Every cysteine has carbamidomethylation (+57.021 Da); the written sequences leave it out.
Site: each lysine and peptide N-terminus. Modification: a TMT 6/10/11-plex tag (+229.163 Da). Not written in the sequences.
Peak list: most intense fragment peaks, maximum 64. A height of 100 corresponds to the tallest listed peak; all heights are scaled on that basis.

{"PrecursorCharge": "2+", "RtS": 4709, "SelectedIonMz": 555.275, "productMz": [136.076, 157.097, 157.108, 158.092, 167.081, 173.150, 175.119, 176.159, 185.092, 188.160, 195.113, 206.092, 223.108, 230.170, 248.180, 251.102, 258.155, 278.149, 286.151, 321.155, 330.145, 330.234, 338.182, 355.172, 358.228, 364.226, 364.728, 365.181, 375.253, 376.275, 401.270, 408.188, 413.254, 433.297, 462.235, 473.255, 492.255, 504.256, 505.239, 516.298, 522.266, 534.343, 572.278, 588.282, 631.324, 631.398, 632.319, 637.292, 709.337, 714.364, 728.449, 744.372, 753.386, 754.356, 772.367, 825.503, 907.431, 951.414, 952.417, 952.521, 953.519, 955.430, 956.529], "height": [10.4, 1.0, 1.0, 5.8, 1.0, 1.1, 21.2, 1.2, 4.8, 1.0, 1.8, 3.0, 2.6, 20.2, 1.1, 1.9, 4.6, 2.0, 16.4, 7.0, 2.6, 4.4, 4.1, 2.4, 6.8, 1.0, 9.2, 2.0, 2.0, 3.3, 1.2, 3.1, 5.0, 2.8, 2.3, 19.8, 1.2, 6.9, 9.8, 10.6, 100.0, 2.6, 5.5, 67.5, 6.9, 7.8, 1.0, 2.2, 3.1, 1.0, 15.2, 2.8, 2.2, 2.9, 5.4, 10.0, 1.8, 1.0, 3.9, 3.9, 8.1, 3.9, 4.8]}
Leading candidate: QDDPSYR 0.98
Modifications: only the fixed ones
Calculated mass: 1108.5352 Da
Source protein: Catenin beta-1 (CTNNB1, P35222)
Position in protein: 711-717
Species: Homo sapiens
Measured neutral mass: 1108.535 Da
Order not fixed by the main ion series: P4-S5
Identified fragments:
522.266,y4
588.282,b3
175.119,y1
230.170,intact tag
473.255,b2
136.076,Imm-Y
505.239,y4-NH3
321.155,y2-NH3
504.256,y4-H2O
358.228,b1
158.092,y1-NH3
772.367,b5
185.092,internal-PS
330.234,a1
338.182,y2
408.188,y3-NH3
754.356,b5-H2O
744.372,a5
223.108,internal-SY-CO
637.292,y5
251.102,internal-SY
157.097,internal-PS-CO
157.108,y1-H2O
167.081,internal-PS-H2O

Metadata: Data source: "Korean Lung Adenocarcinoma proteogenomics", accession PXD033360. Species: Homo sapiens. The sample: material: lung tissue; clinical group: never-smoker lung adenocarcinoma without EGFR or ALK alteration; extract: tryptic peptides, high-pH reversed-phase fraction, global proteome; fraction: 22. The sample was digested using trypsin. Mass spectrometer Q Exactive, fragmentation HCD.